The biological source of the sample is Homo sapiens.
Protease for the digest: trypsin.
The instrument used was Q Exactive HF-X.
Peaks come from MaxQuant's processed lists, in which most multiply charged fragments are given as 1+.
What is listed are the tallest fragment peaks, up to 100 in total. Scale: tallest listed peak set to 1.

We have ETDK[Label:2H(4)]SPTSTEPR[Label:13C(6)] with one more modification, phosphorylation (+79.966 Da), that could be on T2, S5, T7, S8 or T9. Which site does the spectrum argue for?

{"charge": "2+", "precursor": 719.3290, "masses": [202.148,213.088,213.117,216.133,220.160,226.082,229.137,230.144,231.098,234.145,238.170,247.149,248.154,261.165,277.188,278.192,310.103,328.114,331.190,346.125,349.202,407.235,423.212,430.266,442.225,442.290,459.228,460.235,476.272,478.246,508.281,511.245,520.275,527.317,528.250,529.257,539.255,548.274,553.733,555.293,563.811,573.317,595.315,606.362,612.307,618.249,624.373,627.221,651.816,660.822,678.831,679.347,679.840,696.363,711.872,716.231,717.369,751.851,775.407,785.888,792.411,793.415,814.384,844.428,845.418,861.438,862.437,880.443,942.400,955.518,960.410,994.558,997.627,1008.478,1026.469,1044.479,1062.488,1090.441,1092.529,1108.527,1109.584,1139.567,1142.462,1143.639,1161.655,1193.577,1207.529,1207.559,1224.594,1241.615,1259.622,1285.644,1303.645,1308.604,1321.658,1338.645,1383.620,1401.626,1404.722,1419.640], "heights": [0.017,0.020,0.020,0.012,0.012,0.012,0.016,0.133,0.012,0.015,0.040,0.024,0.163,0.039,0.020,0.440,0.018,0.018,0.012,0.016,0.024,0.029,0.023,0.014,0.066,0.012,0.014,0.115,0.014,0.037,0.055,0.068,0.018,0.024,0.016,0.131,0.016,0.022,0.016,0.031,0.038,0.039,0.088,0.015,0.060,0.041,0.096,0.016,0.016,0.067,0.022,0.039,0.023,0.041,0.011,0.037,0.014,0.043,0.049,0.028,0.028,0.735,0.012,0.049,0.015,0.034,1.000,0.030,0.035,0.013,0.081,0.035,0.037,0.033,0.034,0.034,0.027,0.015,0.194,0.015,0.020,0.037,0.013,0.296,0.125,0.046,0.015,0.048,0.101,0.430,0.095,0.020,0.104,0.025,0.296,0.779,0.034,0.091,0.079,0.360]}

The ion evidence from y6 at 696.363 and y7 at 793.415 matches a modified S5 and not a modification on T7. y8 at 960.410, y9 at 1092.529 and y10 at 1207.559: consistent with S5, not with T2. y5 at 595.315, y6 at 696.363 and y7 at 793.415 can be matched with the modification on S5, but not with it on S8. The site is S5, that is, ETDK[Label:2H(4)]S[Phospho]PTSTEPR[Label:13C(6)].

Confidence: 99%
Explained peaks:
* 213.088 = b2-H2O
* 220.160 = int DK[Label:2H(4)]-CO
* 231.098 = b2
* 248.154 = int DK[Label:2H(4)]
* 261.165 = y2-NH3
* 278.192 = y2
* 328.114 = b3-H2O
* 331.190 = int TDK[Label:2H(4)]-H2O
* 346.125 = b3
* 349.202 = int TDK[Label:2H(4)]
* 407.235 = y3
* 460.235 = b4-H2O
* 478.246 = b4
* 508.281 = y4
* 555.293 = y10-H3PO4^2+
* 595.315 = y5
* 696.363 = y6
* 775.407 = y7-H2O
* 793.415 = y7
* 862.437 = y8-H3PO4
* 942.400 = y8-H2O
* 960.410 = y8
* 994.558 = y9-H3PO4
* 1062.488 = b10-H3PO4
* 1092.529 = y9
* 1109.584 = y10-H3PO4
* 1142.462 = b10-H2O
* 1207.559 = y10
* 1308.604 = y11